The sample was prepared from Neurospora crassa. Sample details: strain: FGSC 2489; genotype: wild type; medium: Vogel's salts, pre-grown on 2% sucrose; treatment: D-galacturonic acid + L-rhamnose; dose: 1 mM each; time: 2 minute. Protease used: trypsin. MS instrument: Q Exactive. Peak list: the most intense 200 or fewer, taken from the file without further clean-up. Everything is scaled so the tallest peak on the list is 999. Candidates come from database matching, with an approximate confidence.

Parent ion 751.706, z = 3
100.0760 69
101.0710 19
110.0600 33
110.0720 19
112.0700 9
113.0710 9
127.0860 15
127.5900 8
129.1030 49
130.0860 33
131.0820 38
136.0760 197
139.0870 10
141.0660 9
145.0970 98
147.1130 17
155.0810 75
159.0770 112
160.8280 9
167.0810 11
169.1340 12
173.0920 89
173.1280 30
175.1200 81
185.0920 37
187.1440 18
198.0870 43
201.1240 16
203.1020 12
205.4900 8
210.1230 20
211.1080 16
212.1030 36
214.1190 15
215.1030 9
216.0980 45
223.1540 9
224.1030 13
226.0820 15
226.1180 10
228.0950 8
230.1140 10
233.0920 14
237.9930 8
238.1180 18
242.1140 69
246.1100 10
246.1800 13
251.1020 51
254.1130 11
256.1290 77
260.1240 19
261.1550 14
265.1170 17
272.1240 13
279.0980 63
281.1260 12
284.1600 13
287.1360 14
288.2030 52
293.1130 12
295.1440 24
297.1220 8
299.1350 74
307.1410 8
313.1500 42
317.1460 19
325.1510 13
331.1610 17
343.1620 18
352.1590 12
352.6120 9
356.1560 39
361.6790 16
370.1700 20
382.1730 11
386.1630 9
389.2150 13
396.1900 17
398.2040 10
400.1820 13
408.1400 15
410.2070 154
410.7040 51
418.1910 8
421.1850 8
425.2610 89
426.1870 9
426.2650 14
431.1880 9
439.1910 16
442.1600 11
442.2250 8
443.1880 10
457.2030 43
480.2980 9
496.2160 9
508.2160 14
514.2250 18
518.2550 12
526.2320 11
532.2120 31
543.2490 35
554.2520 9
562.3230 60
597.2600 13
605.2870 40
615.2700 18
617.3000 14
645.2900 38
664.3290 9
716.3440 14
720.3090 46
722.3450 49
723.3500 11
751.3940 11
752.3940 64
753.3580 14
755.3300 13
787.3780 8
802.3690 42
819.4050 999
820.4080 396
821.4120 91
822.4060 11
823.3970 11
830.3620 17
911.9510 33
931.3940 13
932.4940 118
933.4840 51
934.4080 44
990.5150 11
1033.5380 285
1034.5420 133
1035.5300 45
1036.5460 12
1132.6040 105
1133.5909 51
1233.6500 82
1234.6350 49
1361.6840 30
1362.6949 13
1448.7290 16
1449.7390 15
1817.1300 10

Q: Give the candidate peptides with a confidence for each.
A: ATTGTGTGSASQTVTIPC[Carbamidomethyl]HHIR
Certainty: high

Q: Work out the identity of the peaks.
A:
101.07 imm(Q)
110.07 imm(H)
131.08 int. TG-CO
141.07 int. TG-H2O
145.10 a2
155.08 b2-H2O
159.08 int. TG
173.09 b2
173.13 int. TV-CO
175.12 y1
185.09 int. TT-H2O
198.09 int. SQ-H2O
201.12 int. TV
203.10 int. TT
212.10 int. QT-H2O
216.10 int. SQ
230.11 int. QT
242.11 int. TTG-H2O
246.11 int. TGS
256.13 b3-H2O
260.12 int. TTG
287.14 int. ASQ
288.20 y2
299.14 int. SQT-H2O
313.15 b4-H2O
317.15 int. SQT
331.16 b4
361.68 y5++
410.21 y6++
425.26 y3
426.27 y3 isotope
532.21 int. PC[Carbamidomethyl]HH
562.32 y4
645.29 int. PC[Carbamidomethyl]HHI
722.35 y5
723.35 y5 isotope
802.37 y6-NH3
819.41 y6
820.41 y6 isotope
821.41 y6 2nd isotope
932.49 y7
1033.54 y8
1034.54 y8 isotope
1132.60 y9
1233.65 y10
1448.73 y12
1449.74 y12 isotope

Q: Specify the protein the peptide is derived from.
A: Woronin body major protein (hex-1, P87252), residues 20 to 41.

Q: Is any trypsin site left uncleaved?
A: Zero.